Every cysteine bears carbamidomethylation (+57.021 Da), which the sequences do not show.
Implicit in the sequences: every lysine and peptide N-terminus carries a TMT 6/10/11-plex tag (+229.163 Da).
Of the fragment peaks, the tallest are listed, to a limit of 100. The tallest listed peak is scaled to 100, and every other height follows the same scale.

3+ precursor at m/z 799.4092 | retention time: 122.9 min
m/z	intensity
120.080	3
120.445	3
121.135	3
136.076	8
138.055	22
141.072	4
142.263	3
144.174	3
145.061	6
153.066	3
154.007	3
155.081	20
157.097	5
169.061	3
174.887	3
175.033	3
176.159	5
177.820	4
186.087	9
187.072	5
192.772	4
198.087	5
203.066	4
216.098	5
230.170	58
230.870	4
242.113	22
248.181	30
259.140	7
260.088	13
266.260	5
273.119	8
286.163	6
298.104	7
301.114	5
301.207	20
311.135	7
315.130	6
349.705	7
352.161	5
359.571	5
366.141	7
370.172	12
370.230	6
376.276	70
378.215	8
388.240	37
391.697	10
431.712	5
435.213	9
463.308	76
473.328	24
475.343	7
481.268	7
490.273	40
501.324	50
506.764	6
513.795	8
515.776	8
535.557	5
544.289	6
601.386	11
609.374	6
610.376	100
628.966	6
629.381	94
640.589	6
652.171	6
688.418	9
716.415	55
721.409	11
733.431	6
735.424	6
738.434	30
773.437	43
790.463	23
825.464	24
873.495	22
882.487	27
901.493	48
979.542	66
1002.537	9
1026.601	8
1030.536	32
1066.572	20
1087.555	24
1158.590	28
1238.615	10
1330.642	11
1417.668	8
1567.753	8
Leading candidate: ASLQSGQEGAGDSPGSQFSK [very strong, 99%]
Mods: only the fixed ones | Backbone bonds with an ion: 18 of 19 | Neutral mass: 2395.206 Da | Order not shown by the fragments: G11-D12
Peak labels: 120.080 immonium F | 145.061 int SG | 155.081 int PG | 169.061 int EG-18 | 186.087 int GQ | 187.072 int EG | 198.087 int QS-18 | 203.066 int DS | 216.098 int QS | 230.170 cleaved tag | 242.113 int SPG | 260.088 int GDS | 273.119 int QSG | 301.114 int GAGD | 301.207 b1 | 315.130 int GQE | 370.172 int PGSQ | 370.230 b2-18 | 376.276 y1 | 388.240 b2 | 463.308 y2 | 473.328 a3 | 481.268 y7-18^2 | 490.273 y7^2 | 501.324 b3 | 601.386 a4 | 610.376 y3 | 629.381 b4 | 688.418 a5 | 716.415 b5 | 721.409 y4-17 | 738.434 y4 | 773.437 b6 | 825.464 y5 | 873.495 a7 | 882.487 y6 | 901.493 b7 | 979.542 y7 | 1002.537 a8 | 1030.536 b8 | 1066.572 y8 | 1087.555 b9 | 1158.590 b10 | 1238.615 y10 | 1330.642 b12 | 1417.668 b13

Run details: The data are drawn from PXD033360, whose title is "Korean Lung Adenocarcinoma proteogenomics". Sample source (organism): Homo sapiens. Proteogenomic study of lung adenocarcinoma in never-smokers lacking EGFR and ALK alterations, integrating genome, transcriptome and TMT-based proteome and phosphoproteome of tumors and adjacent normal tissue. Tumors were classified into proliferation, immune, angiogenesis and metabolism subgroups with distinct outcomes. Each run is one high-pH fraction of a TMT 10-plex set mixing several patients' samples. Sample conditions: material: lung tissue; clinical group: never-smoker lung adenocarcinoma without EGFR or ALK alteration; extract: tryptic peptides, high-pH reversed-phase fraction, global proteome; fraction: 11. The enzyme used for digestion was trypsin. Note that the data were acquired on Q Exactive with HCD fragmentation.